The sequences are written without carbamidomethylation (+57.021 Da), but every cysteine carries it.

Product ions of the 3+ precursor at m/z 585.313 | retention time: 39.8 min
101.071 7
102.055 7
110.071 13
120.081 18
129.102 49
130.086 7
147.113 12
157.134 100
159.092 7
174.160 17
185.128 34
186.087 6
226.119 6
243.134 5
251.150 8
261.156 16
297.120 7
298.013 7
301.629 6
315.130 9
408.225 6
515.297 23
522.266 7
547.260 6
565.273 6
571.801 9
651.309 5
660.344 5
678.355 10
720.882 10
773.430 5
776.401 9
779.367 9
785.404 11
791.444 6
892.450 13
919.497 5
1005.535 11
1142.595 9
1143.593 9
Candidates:
1. ALEGQLHLLQENFNK (prob. 0.99)
Modifications: none | Chemical formula: C78H124N22O24 | Monoisotopic mass: 1752.9159 Da | Cleavages seen: 11 of 14 | Stretches of unproven order: A1-L2, G4-L6
Assigned peaks:
147.113,y1
261.156,y2
408.225,y3
522.266,y4
651.309,y5
779.367,y6
892.450,y7
1005.535,y8
1142.595,y9
571.801,y9++
720.882,y12++
785.404,y13++
185.128,b2
129.102,y1-H2O
130.086,y1-NH3
776.401,y13-H2O++
157.134,a2
186.087,GQ internal
243.134,LE internal
251.150,LH internal
297.120,EGQ-H2O internal
315.130,EGQ internal
101.071,immonium Q
102.055,immonium E
110.071,immonium H
120.081,immonium F
1143.593,y9 isotope

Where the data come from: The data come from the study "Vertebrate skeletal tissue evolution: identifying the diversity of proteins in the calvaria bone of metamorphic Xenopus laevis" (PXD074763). The sample comes from Xenopus laevis. Conditions of this sample: material: calvaria bone (frontoparietal); time: stage NF60 (metamorphic tadpole). The digest was prepared with trypsin. MS/MS on Q Exactive HF-X, fragmentation by HCD.